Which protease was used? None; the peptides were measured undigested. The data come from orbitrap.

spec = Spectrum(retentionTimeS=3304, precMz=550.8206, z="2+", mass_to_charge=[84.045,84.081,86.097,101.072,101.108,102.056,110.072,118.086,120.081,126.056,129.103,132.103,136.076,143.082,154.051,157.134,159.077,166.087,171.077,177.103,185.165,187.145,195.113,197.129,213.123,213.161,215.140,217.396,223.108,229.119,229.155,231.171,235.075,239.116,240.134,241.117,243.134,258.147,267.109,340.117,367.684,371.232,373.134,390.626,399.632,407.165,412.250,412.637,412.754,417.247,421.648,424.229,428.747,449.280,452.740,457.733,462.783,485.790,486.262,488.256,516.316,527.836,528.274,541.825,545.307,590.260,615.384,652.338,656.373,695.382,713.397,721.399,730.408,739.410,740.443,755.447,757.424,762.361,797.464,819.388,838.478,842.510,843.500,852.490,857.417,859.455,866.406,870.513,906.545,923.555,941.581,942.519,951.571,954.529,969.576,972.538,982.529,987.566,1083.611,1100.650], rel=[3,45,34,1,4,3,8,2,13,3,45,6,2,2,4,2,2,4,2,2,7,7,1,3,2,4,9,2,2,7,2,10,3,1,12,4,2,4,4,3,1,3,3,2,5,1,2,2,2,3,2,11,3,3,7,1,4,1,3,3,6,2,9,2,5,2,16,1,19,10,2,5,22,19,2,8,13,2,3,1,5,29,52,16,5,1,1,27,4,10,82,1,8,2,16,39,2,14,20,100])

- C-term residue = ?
  Leucine or isoleucine, symbol L/I.

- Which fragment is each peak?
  {"y1": 132.103, "y3": 417.247, "y4": 516.316, "y5": 615.384, "y6": 730.408, "y7": 843.500, "y8": 972.538, "b2": 258.147, "b3": 371.232, "b4": 486.262, "y2-H2O": 243.134, "y8-H2O": 954.529, "b2-H2O": 240.134, "b2-NH3": 241.117, "a1": 101.108, "imm E-H2O": 84.045, "imm K-NH3": 84.081, "imm L/I": 86.097, "imm E": 102.056}

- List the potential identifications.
  1) KELDVVREI, firm

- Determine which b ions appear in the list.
  b2, b3 and b4.

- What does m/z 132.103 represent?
  m/z 132.103: y1, the last residue (I), charge 1+.